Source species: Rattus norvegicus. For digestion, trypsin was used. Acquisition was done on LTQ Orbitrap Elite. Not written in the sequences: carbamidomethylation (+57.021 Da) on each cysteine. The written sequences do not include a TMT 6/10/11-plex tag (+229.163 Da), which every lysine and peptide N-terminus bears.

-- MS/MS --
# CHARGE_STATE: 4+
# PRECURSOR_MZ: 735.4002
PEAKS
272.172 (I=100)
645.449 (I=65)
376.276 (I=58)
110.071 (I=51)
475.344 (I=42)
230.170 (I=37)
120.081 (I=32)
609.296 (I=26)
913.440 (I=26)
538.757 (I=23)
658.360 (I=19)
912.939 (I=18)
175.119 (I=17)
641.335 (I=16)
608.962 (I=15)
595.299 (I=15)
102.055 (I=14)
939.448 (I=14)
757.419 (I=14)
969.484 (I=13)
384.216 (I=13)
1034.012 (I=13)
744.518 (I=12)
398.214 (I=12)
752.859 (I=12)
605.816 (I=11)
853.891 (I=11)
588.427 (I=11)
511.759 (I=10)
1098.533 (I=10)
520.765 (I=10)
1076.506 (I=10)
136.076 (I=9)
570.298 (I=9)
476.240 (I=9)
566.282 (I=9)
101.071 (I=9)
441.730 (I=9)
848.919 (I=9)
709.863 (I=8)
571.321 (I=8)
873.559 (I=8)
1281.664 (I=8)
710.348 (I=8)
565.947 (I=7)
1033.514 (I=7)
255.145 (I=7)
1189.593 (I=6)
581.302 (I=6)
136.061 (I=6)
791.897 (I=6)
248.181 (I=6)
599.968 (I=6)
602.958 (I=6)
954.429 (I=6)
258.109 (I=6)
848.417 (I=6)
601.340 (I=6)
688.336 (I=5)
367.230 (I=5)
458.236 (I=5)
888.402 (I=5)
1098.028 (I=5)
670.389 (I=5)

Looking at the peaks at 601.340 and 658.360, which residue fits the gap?
The two peaks differ by 57.020; this matches glycine (G), residue mass 57.021.

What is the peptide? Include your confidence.
- LEEGHSSAVAAHYNELQEVGLVK (99%)

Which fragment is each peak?
y_4 645.449 | y_1 376.276 | immonium H 110.071 | y_2 475.344 | whole tag 230.170 | b_15³⁺ M+1 609.296 | b_15²⁺ M+1 913.440 | b_4 658.360 | b_15²⁺ 912.939 | b_11²⁺ 641.335 | b_15³⁺ 608.962 | immonium E 102.055 | b_7 969.484 | b_17²⁺ M+1 1034.012 | y_5 744.518 | b_5²⁺ 398.214 | b_10²⁺ 605.816 | y_3 588.427 | b_8-H2O²⁺ 511.759 | b_18²⁺ M+1 1098.533 | b_8²⁺ 520.765 | immonium Y 136.076 | b_9²⁺ 570.298 | b_7-H2O²⁺ 476.240 | b_14³⁺ M+1 566.282 | immonium Q 101.071 | b_6²⁺ 441.730 | b_14²⁺ M+1 848.919 | b_12²⁺ 709.863 | y_6 873.559 | b_11 1281.664 | b_14³⁺ 565.947 | b_17²⁺ 1033.514 | int(QE) 258.109 | b_14²⁺ 848.417 | b_3 601.340 | b_18²⁺ 1098.028 | y_10-H2O²⁺ 670.389

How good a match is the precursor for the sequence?
Error +3.9 ppm vs. calculated m/z 735.3973.

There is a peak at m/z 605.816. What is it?
You are looking at b_10²⁺ at m/z 605.816, which corresponds to the first 10 residues (LEEGHSSAVA), charge 2+.